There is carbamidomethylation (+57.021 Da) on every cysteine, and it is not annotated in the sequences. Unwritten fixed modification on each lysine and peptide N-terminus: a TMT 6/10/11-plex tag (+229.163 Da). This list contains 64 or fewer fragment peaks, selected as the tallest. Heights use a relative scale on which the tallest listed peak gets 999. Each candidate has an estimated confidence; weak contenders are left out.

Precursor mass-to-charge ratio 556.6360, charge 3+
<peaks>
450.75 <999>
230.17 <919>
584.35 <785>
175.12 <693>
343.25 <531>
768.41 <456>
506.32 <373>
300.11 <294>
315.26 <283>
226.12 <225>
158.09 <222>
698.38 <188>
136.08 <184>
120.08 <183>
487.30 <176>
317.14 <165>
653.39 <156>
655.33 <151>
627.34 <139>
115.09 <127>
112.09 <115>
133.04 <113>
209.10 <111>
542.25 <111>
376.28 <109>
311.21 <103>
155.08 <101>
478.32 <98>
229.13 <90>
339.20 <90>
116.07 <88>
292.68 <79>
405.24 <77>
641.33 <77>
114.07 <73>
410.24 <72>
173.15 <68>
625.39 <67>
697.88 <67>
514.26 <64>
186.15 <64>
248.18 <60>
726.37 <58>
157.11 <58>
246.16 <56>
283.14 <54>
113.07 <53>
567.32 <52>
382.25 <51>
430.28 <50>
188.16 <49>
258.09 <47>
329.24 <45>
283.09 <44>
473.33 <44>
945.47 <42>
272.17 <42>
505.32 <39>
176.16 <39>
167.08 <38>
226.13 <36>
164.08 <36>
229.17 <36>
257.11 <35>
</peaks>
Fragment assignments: imm(R-NH3) 112.09; imm(F) 120.08; imm(C(cam)) 133.04; imm(Y) 136.08; internal PG 155.08; y1-H2O 157.11; y1-NH3 158.09; y1 175.12; internal PGA 226.12; y2-NH3 229.13; whole tag 230.17; y2 246.16; y6^2 292.68; a1 315.26; internal CR 317.14; internal PGAL 339.20; b1 343.25; internal PGALA 410.24; y4 430.28; y8^2 450.75; a2 478.32; y5 487.30; b2 506.32; y6-NH3 567.32; y6 584.35; a3 625.39; b3 653.39; b9^2 655.33; b4 768.41
Leading candidate: LYFDCRPGALAR - 99%
Elemental formula: C72[13C]4H119N20[15N]O19S; Calculated monoisotopic mass: 1666.8816 Da; Error: +2.7 ppm; Share of listed intensity explained: 74%; Backbone bonds with an ion: 10 of 11; Observed mass: 1666.886 Da; Order taken from the database: C5-R6

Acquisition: The sample was obtained from Emiliania huxleyi. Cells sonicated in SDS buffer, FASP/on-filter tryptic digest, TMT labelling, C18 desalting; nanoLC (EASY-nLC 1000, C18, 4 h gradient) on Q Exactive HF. The digestion used trypsin. Instrument: Q Exactive HF, HCD.